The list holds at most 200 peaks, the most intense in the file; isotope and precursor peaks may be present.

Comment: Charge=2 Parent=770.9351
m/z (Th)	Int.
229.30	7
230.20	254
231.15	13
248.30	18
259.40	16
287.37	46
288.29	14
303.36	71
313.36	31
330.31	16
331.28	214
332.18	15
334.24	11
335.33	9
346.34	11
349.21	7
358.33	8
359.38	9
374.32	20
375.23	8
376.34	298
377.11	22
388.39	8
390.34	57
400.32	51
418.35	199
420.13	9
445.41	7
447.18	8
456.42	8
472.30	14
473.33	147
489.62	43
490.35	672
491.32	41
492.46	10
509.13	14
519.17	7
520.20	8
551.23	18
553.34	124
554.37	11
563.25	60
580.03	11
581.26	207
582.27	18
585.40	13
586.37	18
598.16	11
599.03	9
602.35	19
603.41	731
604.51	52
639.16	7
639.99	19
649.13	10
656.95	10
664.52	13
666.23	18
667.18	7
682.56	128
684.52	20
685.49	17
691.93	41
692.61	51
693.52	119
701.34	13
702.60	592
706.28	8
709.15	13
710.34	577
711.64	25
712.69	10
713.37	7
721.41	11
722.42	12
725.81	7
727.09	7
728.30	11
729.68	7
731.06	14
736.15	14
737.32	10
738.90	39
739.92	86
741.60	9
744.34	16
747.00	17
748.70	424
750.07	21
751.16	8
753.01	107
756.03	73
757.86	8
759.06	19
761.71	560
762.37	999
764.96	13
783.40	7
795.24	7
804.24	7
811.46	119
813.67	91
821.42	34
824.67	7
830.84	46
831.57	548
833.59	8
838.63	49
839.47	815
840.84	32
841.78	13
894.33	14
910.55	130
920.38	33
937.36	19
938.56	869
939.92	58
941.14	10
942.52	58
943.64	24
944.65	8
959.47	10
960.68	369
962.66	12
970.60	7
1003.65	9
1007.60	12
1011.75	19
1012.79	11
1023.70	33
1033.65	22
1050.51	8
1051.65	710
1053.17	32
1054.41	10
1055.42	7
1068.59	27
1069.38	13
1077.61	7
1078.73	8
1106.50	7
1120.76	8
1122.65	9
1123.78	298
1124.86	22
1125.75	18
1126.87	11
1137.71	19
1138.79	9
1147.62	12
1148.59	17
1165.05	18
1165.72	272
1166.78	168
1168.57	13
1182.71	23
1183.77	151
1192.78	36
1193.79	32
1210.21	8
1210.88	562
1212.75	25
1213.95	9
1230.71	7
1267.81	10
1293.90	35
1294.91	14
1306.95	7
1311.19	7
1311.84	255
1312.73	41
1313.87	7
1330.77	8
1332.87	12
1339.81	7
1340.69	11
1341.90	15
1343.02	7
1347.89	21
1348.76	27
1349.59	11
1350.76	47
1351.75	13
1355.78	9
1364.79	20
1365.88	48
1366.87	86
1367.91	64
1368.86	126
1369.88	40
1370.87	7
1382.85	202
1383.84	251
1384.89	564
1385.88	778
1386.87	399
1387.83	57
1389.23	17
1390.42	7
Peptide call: (tmt)-TSYEEVINK(tmt), confident, 99%
Monoisotopic mass: 1539.8550 Da; Precursor error: +0.4 ppm; Bond coverage: 8 of 8; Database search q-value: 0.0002; Protein match: proline--tRNA ligase (PAPYR_8004, A0ABQ8UBN1); Measured neutral mass: 1539.856 Da
Annotated peaks: 762.37 [precursor-H2O++]; 938.56 [b6]; 839.47 [b5]; 603.41 [y3]; 1051.65 [b7]; 490.35 [y2]; 702.60 [y4]; 710.34 [b4]; 1210.88 [y8]; 831.57 [y5]; 960.68 [y6]; 1123.78 [y7]; 376.34 [y1]; 1165.72 [b8]; 331.28 [b1]; 581.26 [b3]; 418.35 [b2]; 1166.78 [b8 iso1]; 473.33 [y2-NH3]; 910.55 [a6]; 553.34 [a3]; 811.46 [a5]; 813.67 [y5-H2O]; 303.36 [a1]; 563.25 [b3-H2O]; 942.52 [y6-H2O]; 390.34 [a2]; 604.51 [y3 iso1]; 400.32 [b2-H2O]; 491.32 [y2 iso1]; 1192.78 [y8-H2O]; 821.42 [b5-H2O]; 920.38 [b6-H2O]; 1023.70 [a7]; 1033.65 [b7-H2O]; 1124.86 [y7 iso1]; 684.52 [y4-H2O]; 582.27 [b3 iso1]

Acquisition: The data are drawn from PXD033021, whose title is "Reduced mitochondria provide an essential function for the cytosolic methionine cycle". The sample was sourced from Paratrimastix pyriformis. Sample conditions: material: cells; tmt channels: differential centrifugation subcellular fractions (LOPIT). Cleaved with trypsin. The fragmentation method was CID, and the measurements were made on Orbitrap Fusion. Fragment m/z values are accurate only to about 0.5.